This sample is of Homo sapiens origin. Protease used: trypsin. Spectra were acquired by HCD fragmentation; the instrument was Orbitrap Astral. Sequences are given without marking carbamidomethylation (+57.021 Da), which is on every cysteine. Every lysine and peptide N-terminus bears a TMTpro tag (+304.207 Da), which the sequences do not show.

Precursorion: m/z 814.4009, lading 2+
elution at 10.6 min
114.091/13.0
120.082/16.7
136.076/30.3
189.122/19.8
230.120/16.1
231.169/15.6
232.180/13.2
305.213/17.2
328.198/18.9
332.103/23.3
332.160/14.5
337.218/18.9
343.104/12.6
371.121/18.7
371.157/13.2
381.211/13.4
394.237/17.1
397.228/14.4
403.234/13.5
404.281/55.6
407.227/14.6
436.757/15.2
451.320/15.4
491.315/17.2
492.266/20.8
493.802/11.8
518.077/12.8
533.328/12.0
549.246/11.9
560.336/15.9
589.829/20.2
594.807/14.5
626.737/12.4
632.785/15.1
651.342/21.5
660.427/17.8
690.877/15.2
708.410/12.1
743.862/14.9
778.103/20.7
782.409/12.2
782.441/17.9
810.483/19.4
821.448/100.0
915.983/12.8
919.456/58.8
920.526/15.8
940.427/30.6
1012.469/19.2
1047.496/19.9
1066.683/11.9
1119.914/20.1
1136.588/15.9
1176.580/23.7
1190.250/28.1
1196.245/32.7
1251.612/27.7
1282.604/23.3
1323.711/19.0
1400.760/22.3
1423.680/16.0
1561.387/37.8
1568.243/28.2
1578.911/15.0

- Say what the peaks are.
  189.122 → y2
305.213 → tag ion
404.281 → b1
491.315 → b2
651.342 → b3
821.448 → b5
920.526 → b6
1136.588 → b8
1251.612 → b9

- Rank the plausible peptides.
  VSCLGVTDDGMAV
Confidence: 0.99

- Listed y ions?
  y2.

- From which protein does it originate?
  Guanine nucleotide-binding protein G(I)/G(S)/G(T) subunit beta-2 (GNB2, P62879), residues 315 to 327; the same sequence is also encoded elsewhere (other genes: 2).

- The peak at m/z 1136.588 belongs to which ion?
  m/z 1136.588 represents b8, namely the first 8 residues (VSCLGVTD), charge 1+.

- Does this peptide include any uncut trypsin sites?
  Zero missed sites.